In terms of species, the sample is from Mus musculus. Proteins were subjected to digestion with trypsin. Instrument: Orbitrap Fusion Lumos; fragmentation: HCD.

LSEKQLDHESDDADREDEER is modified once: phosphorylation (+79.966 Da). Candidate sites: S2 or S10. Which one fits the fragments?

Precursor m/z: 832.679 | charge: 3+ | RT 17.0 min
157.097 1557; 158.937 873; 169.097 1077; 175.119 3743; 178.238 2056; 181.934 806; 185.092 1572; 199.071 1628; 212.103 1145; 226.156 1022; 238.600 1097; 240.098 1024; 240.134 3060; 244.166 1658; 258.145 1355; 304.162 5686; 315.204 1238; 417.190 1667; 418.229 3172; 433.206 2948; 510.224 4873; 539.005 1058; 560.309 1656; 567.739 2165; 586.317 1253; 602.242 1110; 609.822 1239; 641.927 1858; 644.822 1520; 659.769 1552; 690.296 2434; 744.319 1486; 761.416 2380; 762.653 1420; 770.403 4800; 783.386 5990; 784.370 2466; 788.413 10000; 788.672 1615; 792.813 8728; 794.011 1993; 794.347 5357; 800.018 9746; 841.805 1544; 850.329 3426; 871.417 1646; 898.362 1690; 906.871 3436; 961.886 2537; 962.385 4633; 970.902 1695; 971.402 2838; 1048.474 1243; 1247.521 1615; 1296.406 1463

The modification must be on S10, not on S2, to fit b5 at 586.317 and y13^2 at 841.805. S10 bears the modification, and the peptide is LSEKQLDHES(ph)DDADREDEER.

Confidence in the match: firm
Peaks accounted for: 800.02 (precursor-98^3), 792.81 (y13-98^2), 304.16 (y2), 510.22 (y8^2), 175.12 (y1), 906.87 (y15-98^2), 850.33 (y14-98^2), 433.21 (y3), 971.40 (y16-98^2+i), 690.30 (b12-98^2), 567.74 (y9^2), 970.90 (y16-98^2), 417.19 (y6^2), 1247.52 (b10), 659.77 (y11-98^2), 841.81 (y13^2), 586.32 (b5)